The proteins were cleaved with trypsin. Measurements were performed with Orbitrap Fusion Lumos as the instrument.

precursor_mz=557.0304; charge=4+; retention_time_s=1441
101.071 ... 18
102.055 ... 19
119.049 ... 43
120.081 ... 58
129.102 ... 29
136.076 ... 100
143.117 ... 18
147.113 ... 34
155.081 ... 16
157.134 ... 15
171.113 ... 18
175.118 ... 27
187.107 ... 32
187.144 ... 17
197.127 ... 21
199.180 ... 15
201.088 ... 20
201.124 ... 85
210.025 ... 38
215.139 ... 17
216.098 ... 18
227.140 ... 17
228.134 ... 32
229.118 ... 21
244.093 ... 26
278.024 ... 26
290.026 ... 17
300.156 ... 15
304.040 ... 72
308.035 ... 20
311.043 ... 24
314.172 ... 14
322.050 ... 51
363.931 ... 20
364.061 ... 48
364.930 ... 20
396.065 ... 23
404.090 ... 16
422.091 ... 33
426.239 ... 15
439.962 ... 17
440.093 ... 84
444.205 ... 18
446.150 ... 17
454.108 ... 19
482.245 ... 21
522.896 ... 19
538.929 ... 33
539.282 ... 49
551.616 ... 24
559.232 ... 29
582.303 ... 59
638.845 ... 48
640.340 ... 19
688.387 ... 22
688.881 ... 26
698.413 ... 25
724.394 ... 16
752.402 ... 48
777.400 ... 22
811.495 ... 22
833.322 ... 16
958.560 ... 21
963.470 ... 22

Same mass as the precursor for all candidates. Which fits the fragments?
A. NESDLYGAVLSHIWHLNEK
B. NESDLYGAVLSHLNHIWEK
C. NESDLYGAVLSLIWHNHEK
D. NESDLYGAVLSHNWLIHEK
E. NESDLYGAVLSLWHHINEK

Option E: NESDLYGAVLSLWHHINEK. Matched b and y ions stand at 10 for A, 9 for B, 11 for C, 9 for D and 13 for E.

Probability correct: 99%
Labelled peaks: 136.076 (imm Y); 582.303 (y9++); 638.845 (y10++); 752.402 (y13++); 147.113 (y1+); 228.134 (int. GAV); 559.232 (b5+); 129.102 (y1-H2O+); 244.093 (b2+); 688.387 (y11++); 963.470 (y7+); 777.400 (y6+); 482.245 (y7++); 640.340 (y5+); 102.055 (imm E); 216.098 (a2+); 446.150 (b4+); 833.322 (b8-NH3+); 426.239 (y10+++)